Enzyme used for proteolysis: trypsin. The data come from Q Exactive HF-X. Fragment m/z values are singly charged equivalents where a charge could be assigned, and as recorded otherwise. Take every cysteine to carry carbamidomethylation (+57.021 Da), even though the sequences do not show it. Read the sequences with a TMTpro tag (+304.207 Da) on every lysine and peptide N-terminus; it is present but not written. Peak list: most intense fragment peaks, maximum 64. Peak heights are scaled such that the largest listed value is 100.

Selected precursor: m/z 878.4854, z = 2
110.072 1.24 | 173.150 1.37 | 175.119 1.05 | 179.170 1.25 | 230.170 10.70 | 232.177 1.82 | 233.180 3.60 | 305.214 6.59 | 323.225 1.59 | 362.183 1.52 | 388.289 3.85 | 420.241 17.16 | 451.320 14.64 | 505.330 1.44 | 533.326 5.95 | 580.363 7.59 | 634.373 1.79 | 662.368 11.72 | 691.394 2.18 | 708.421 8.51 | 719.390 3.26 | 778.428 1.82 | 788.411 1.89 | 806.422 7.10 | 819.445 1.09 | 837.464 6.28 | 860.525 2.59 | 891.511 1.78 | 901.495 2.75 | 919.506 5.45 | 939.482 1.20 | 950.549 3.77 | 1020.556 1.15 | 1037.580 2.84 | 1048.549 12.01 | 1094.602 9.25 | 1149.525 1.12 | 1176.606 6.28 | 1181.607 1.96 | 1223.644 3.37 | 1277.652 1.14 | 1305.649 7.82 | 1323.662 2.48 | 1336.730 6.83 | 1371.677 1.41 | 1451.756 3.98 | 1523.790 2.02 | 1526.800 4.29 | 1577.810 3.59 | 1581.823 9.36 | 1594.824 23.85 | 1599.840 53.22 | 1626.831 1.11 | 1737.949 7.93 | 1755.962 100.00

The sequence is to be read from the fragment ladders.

At charge 2+, a precursor m/z of 878.4854 gives a neutral mass of 1754.956 Da.

y series, read from the C-terminus, starting from water plus a proton (19.018):
y1 451.320: +432.302 = K(+304.21)
y2 580.363: +129.043 = E
y3 708.421: +128.058 = Q
y4 837.464: +129.043 = E
y5 950.549: +113.085 = L/I
y6 1037.580: +87.031 = S
y7 1094.602: +57.022 = G
y8 1223.644: +129.042 = E
y9 1336.730: +113.086 = L/I
Beyond the last y ion, up to the whole peptide (MH+): 419.23 = D with the terminal +304.21

b ladder, starting at 1.007 for a proton, read from the N-terminus:
b1 420.241: +419.234 = D with the terminal +304.21
b2 533.326: +113.085 = L/I
b3 662.368: +129.042 = E
b4 719.390: +57.022 = G
b5 806.422: +87.032 = S
b6 919.506: +113.084 = L/I
b7 1048.549: +129.043 = E
b8 1176.606: +128.057 = Q
b9 1305.649: +129.043 = E
Interval from the last b ion to the full peptide (MH+ less H2O): 432.30 = K(+304.21)

This spectrum was matched to DLEGSLEQEK, which has a computed mass of 1754.955 Da. The mass differences alone cannot distinguish L from I.

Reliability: confident
Labelled peaks: 451.320 y1 +K, 580.363 y2 +E, 708.421 y3 +Q, 837.464 y4 +E, 950.549 y5 +L, 1037.580 y6 +S, 1094.602 y7 +G, 1223.644 y8 +E, 1336.730 y9 +L, 420.241 b1 +D, 533.326 b2 +L, 662.368 b3 +E, 719.390 b4 +G, 806.422 b5 +S, 919.506 b6 +L, 1048.549 b7 +E, 1176.606 b8 +Q, 1305.649 b9 +E, 691.394 y3-NH3, 819.445 y4-H2O, 1020.556 y6-NH3, 788.411 b5-H2O, 901.495 b6-H2O, 505.330 a2, 634.373 a3, 778.428 a5, 891.511 a6, 1277.652 a9, 1755.962 p, 305.214 intact tag